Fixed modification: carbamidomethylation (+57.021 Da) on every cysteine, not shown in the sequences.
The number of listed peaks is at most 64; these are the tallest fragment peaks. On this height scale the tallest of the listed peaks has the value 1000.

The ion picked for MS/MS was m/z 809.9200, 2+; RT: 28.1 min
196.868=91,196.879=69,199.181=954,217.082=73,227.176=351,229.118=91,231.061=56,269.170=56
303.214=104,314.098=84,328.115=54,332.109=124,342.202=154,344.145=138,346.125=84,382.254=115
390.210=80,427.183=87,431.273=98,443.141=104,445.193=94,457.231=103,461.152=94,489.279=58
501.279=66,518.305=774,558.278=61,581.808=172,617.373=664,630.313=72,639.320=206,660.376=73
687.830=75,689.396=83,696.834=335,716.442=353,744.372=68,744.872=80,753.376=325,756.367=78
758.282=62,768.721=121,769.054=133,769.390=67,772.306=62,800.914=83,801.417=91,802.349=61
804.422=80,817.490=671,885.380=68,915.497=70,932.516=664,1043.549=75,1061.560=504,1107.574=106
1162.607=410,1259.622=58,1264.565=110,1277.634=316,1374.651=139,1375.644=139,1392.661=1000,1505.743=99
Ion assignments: 303.21 y2 +RK, 431.27 y3 +Q, 518.31 y4 +S, 617.37 y5 +V, 716.44 y6 +V, 817.49 y7 +T, 932.52 y8 +D, 1061.56 y9 +E, 1162.61 y10 +T, 581.81 y10^2, 1277.63 y11 +D, 639.32 y11^2, 1392.66 y12 +D, 696.83 y12^2, 1505.74 y13 +L, 753.38 y13^2, 227.18 b2 +IL, 342.20 b3 +D, 457.23 b4 +D, 558.28 b5 +T, 802.35 b7 +ED, 501.28 y4-17, 915.50 y8-17, 1043.55 y9-18, 1259.62 y11-18, 630.31 y11-18^2, 1374.65 y12-18, 1375.64 y12-17, 687.83 y12-18^2, 744.37 y13-18^2, 885.38 b8-18, 199.18 a2, 800.91 precursor-18^2, 217.08 int DT, 229.12 int LD, 231.06 int DD, 314.10 int DDT-18, 328.12 int DTE-18, 332.11 int DDT, 344.15 int LDD, 346.13 int DTE, 445.19 int LDDT, 461.15 int DDTE, 744.87 y13-18^2+i, 801.42 precursor-18^2+i
Call: ILDDTEDTVVSQRK, probability 99%
Modified residues: none | Formula: C67H115N19O27 | Explained intensity: 86% | Bonds covered: 12 of 13 | From protein: RNA-binding protein 34 (RBM34, P42696) | Residues: 157-170 | Precursor neutral mass: 1617.825 Da | Stretches of unproven order: R13-K14

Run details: The origin of the sample is Homo sapiens. Sample conditions: strain: HEK293; material: cells; extract: total proteome; method: SILAC labelling; fraction: 11. The proteins had been digested by trypsin. For these spectra the fragmentation method was HCD.